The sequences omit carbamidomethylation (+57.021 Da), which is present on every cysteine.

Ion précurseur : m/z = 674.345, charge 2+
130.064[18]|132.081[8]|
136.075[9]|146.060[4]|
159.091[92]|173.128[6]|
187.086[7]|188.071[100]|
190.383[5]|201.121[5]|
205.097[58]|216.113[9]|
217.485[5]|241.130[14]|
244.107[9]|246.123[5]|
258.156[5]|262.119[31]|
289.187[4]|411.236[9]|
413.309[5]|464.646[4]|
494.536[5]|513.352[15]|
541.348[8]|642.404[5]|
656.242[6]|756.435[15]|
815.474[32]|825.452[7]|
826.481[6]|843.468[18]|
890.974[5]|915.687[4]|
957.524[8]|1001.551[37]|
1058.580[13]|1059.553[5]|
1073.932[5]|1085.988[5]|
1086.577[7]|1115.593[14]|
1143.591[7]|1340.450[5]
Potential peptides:
1) TRLGITNSWGGW - 0.99
Modifications: none
Share of listed intensity explained: 56%
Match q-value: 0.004
From protein: Photosystem II CP47 reaction center protein (psbB, A0A109RTM3)
Order not fixed by the main ion series: T1-R2, L3-I5, T6-N7, W9-G10
Annotated peaks: 205.097 y1 | 262.119 y2 | 258.156 b2 | 541.348 b5 | 756.435 b7 | 843.468 b8 | 1086.577 b10 | 1143.591 b11 | 187.086 y1-H2O | 244.107 y2-H2O | 241.130 b2-NH3 | 411.236 b4-NH3 | 825.452 b8-H2O | 513.352 a5 | 815.474 a8 | 1058.580 a10 | 1115.593 a11 | 159.091 imm(W)

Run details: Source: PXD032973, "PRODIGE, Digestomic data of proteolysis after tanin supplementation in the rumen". The sample is from Medicago x varia. Peptides analyzed as is, no protease digest.